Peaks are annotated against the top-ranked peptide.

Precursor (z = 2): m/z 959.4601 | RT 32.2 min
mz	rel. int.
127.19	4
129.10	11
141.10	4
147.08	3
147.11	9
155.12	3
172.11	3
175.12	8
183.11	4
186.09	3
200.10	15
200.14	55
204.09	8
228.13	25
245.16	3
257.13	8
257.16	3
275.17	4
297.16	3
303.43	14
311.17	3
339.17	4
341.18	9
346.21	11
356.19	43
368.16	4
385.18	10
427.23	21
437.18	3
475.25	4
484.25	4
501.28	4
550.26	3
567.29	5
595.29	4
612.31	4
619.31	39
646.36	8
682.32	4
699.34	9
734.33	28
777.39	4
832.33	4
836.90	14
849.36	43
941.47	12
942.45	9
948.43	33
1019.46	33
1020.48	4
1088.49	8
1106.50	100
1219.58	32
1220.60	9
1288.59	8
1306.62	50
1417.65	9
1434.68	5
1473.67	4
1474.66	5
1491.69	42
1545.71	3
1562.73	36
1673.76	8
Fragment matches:
mz,ion
147.11,y1 +K
275.17,y2 +Q
346.21,y3 +A
475.25,y4 +E
619.31,y6 +GS
734.33,y7 +D
849.36,y8 +D
948.43,y9 +V
1019.46,y10 +A
1106.50,y11 +S
1219.58,y12 +I
1306.62,y13 +S
1434.68,y14 +Q
1491.69,y15 +G
1562.73,y16 +A
228.13,b2 +NI
356.19,b3 +Q
427.23,b4 +A
484.25,b5 +G
612.31,b6 +Q
699.34,b7 +S
129.10,y1-H2O
257.16,y2-H2O
832.33,y8-NH3
1088.49,y11-H2O
1288.59,y13-H2O
1417.65,y14-NH3
1473.67,y15-H2O
1474.66,y15-NH3
1545.71,y16-NH3
1673.76,y17-NH3
836.90,y17-H2O 2+
339.17,b3-NH3
595.29,b6-NH3
682.32,b7-NH3
200.14,a2
172.11,int(QA-CO)
186.09,int(GQ)
200.10,int(QA)
257.13,int(QAG)
385.18,int(QAGQ)
Proposed peptide: NIQAGQSISAVDDGSEAQK
Certainty: 99%
Next best: -
PTMs: none; Molecular formula: C77H128N24O33; Calculated mass: 1916.9076 Da; Mass error: -1.0 ppm; Share of listed intensity explained: 85%; Observed mass: 1916.906 Da

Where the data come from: Digest: trypsin. MS2 fragmentation method: HCD.